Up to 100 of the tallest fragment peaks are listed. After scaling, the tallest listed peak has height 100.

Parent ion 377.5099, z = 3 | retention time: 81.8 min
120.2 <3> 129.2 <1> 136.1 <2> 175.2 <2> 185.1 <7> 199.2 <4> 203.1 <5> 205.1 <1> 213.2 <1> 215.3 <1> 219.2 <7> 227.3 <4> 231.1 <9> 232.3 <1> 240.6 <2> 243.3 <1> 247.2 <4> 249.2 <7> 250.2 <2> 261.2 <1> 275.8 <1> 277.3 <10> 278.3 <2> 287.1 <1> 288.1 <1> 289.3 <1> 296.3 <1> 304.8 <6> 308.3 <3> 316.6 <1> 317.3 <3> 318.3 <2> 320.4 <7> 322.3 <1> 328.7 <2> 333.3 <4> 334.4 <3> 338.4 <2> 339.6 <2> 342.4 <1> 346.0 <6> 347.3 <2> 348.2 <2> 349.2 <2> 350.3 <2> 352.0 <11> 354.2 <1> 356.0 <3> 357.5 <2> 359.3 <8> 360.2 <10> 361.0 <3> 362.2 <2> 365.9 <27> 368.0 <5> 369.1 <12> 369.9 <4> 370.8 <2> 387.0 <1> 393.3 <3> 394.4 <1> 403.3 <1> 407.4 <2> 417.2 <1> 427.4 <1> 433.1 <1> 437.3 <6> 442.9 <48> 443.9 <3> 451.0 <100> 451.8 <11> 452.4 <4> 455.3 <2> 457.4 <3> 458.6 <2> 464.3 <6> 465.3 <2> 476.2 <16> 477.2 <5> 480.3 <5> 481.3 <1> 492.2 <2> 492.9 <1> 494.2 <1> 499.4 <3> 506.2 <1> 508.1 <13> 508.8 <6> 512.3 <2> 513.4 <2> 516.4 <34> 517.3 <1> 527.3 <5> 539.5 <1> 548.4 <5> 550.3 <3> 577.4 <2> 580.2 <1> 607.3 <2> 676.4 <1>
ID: DDYEKFWK
Reliability: 0.99
Neutral mass: 1129.508 Da | Order not shown by the fragments: E4-K5, W7-K8
Assignments: y2 at 333.3, y3 at 480.3, y5^2 at 369.1, y6^2 at 451.0, y7^2 at 508.1, b2 at 231.1, y5-H2O^2 at 360.2, a2 at 203.1, imm(F) at 120.2, imm(Y) at 136.1, y3 13C at 481.3

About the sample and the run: This sample is of Magallana gigas origin. The peptides result from digestion with trypsin. Fragmentation was carried out by CID. Fragment tolerance: 0.5 m/z.